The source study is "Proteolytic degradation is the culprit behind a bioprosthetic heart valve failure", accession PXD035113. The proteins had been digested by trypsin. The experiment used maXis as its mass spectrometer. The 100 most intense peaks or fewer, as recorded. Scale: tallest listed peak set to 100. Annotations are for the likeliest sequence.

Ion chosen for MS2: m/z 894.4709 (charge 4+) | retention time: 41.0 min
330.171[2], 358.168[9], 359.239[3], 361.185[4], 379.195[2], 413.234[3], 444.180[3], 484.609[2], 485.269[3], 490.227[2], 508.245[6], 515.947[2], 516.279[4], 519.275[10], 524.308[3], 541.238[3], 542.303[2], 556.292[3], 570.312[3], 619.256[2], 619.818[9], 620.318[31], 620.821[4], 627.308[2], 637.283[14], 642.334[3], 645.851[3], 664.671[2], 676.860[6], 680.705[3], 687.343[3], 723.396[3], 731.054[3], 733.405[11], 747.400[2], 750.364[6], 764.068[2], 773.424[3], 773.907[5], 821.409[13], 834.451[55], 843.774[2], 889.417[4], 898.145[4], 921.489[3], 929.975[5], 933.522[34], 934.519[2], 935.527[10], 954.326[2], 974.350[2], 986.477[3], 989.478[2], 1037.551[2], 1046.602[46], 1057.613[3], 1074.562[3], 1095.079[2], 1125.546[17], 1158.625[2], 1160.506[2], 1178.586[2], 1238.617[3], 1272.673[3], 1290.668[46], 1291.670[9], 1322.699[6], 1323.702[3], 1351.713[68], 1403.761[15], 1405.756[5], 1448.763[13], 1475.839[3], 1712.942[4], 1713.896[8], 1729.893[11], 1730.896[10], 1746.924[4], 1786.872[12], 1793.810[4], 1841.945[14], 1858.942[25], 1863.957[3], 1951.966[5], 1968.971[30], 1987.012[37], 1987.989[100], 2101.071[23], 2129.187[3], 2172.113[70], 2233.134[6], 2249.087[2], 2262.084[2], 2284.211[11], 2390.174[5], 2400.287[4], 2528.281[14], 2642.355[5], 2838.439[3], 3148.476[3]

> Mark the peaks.
y3 359.239
y4 519.275
y5 620.318
y6 733.405
y7 834.451
y8 933.522
y9 1046.602
y11 1290.668
y11(2+) 645.851
y12 1403.761
b8 889.417
b10 1125.546
b11 1238.617
b11(2+) 619.818
b12 1351.713
b13 1448.763
b14(2+) 773.424
b14(3+) 515.947
b16 1729.893
b17 1858.942
b17(2+) 929.975
b18 1987.989
b19 2101.071
b20 2172.113
b24 2642.355
y10-NH3 1158.625
y11-H2O 1272.673
b17-NH3 1841.945
internal-PPPS 379.195
internal-PPPSEE 637.283
y8 iso1 934.519
y11 iso1 1291.670
b16 iso1 1730.896

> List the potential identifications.
SGNTFRPEVHLLPPPSEELALN(deam)ELVTLTC(cam)LAR (good, 95%)

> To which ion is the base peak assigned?
m/z 1987.989 corresponds to b18, i.e. the first 18 residues (SGNTFRPEVHLLPPPSEE), charge 1+.

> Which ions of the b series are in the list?
b8, b10, b11, b12, b13, b14, b16, b17, b18, b19, b20 and b24.